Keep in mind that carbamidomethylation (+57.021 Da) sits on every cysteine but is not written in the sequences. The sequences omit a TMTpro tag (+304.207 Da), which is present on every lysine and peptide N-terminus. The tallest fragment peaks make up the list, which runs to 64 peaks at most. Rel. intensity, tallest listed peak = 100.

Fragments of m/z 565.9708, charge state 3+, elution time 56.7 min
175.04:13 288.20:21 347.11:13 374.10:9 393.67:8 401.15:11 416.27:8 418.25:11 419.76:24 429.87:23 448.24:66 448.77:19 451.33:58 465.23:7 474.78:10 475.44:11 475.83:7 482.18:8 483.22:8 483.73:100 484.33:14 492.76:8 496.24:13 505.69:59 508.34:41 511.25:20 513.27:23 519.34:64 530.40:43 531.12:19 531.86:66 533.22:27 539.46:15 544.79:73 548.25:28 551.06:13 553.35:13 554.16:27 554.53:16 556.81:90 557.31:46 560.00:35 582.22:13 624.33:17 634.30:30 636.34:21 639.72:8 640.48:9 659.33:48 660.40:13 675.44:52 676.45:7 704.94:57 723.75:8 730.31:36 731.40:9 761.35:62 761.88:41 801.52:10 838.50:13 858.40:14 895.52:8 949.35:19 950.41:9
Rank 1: VAAEYGAAENQIR [confident]
Error: -0.4 ppm
Explained intensity: 46%
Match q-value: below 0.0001
Protein match: Ync (KY5_6040, A0A291QHM9)
Protein positions: 10-22
Species: Streptomyces formicae
Measured neutral mass: 1694.891 Da
Residues whose order the peaks leave open: V1-A2, A3-E4
Ion assignments:
y1: 175.04
y2: 288.20
y7(2+): 401.15
y3: 416.27
y8(2+): 429.87
b6(2+): 448.24
b7-18(2+): 474.78
b2: 475.44
b7(2+): 483.73
y9(2+): 511.25
y4-17: 513.27
b8(2+): 519.34
y4: 530.40
precursor-18(3+): 560.00
y5: 659.33
y5 isotope: 660.40
b4: 675.44
b4 isotope: 676.45
b11(2+): 704.94
y6: 730.31
y6 isotope: 731.40
b12(2+): 761.35
y7: 801.52
b5: 838.50
y8: 858.40
b6: 895.52

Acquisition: Species of origin: Streptomyces formicae. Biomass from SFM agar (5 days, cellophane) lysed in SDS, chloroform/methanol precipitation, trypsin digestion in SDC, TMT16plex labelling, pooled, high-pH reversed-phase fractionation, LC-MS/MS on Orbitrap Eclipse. The sample: material: whole-cell biomass; medium: SFM agar; time: 5 days growth. Proteolysis: trypsin. Measured on Orbitrap Eclipse (CID). Fragment m/z values are accurate only to about 0.5.